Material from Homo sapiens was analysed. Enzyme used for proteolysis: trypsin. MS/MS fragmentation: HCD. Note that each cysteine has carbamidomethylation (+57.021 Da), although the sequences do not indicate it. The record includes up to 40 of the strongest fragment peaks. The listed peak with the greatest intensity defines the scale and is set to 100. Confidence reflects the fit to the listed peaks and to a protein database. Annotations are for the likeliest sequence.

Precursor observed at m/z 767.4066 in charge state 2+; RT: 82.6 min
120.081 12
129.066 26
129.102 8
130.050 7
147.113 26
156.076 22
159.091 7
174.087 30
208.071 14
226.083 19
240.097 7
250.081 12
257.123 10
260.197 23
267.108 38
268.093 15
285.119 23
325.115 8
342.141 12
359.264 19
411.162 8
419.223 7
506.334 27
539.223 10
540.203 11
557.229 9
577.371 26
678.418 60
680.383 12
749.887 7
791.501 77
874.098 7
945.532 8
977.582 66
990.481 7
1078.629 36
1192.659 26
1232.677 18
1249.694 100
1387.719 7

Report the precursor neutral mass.
Neutral mass = 2 × (m/z − 1.00728) = 1532.799 Da.

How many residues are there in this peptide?
It has 13 residues.

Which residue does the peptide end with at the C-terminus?
K, that is, lysine.

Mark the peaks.
120.081 [imm. F]; 129.066 [a1]; 129.102 [y1-H2O]; 147.113 [y1]; 159.091 [imm. W]; 257.123 [a2]; 260.197 [y2]; 267.108 [b2-H2O]; 268.093 [b2-NH3]; 285.119 [b2]; 325.115 [b3-NH3]; 342.141 [b3]; 359.264 [y3]; 506.334 [y4]; 539.223 [b5-H2O]; 540.203 [b5-NH3]; 557.229 [b5]; 577.371 [y5]; 678.418 [y6]; 791.501 [y7]; 977.582 [y8]; 1078.629 [y9]; 1232.677 [y11-NH3]; 1249.694 [y11]

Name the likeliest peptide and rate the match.
(ac)-NQGNTWLTAFVLK
Conf.: confident

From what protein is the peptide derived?
Pregnancy zone protein (PZP, P20742), residues 1041 to 1053; the same sequence is also encoded elsewhere (other genes: 1).

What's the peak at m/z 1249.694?
The m/z 1249.694 peak is y11, meaning the last 11 residues (GNTWLTAFVLK), charge 1+.

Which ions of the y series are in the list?
y1, y2, y3, y4, y5, y6, y7, y8, y9 and y11.